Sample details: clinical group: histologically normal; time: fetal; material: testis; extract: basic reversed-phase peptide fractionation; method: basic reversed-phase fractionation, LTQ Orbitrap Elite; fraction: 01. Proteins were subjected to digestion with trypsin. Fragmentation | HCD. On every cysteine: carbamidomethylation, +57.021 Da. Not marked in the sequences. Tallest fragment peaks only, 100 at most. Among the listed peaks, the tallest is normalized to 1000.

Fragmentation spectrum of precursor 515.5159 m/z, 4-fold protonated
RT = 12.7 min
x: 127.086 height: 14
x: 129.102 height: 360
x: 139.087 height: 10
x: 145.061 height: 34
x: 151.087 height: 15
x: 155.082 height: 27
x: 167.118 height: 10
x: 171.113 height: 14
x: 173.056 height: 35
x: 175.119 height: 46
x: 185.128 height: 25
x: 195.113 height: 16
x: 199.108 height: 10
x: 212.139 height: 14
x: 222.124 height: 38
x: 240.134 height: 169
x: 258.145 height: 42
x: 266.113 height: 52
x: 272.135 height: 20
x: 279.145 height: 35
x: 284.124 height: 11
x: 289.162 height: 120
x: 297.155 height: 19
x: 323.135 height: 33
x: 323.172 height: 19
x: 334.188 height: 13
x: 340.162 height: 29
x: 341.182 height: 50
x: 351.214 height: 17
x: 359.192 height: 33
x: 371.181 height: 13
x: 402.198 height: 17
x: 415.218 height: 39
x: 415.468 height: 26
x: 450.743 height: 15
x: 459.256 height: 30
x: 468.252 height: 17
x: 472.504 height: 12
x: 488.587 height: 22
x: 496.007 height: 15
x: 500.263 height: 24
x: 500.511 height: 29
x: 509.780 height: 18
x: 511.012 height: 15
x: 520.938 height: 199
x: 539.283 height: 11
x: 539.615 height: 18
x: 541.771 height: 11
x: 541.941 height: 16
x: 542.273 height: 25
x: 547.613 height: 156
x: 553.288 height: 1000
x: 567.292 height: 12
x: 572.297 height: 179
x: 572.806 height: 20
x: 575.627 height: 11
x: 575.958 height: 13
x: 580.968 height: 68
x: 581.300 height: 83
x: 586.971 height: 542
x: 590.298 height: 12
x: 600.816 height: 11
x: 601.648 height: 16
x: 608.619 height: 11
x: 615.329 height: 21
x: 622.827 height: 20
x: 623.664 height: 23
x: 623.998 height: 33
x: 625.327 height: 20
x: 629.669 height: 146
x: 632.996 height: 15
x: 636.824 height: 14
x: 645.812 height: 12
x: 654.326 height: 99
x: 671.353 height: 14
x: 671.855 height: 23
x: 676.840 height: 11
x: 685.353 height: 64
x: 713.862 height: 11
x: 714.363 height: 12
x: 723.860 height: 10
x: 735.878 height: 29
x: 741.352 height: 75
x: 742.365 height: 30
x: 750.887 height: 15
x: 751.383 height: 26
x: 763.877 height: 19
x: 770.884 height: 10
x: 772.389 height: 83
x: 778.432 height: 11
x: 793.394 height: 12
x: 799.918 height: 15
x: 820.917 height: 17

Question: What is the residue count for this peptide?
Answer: Residues: 17.

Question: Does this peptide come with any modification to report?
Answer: Yes, as follows: carbamylation on the N-terminus.

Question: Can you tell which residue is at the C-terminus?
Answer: R = arginine.

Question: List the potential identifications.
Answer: (carb)-EKTPPRPQGQRPEPENR
Posterior probability: 0.99

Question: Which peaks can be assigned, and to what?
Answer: a1 (145.061), internal PP-CO (167.118), internal TP-CO (171.113), b1 (173.056), y1 (175.119), internal PP (195.113), internal TP (199.108), y2-NH3 (272.135), b2-NH3 (284.124), y2 (289.162), internal PPR (351.214), y6++ (371.181), b3 (402.198), y14++++ (415.218), y14++++ iso1 (415.468), y16++++ (472.504), y12+++ (488.587), precursor-H2O++++ (511.012), y13+++ (520.938), y9++ (541.771), y14+++ (553.288), y15+++ (586.971), y16+++ (629.669), y11-NH3++ (645.812), y11++ (654.326), y12-NH3++ (723.860), y6 (741.352), y13-NH3++ (772.389), y14-NH3++ (820.917)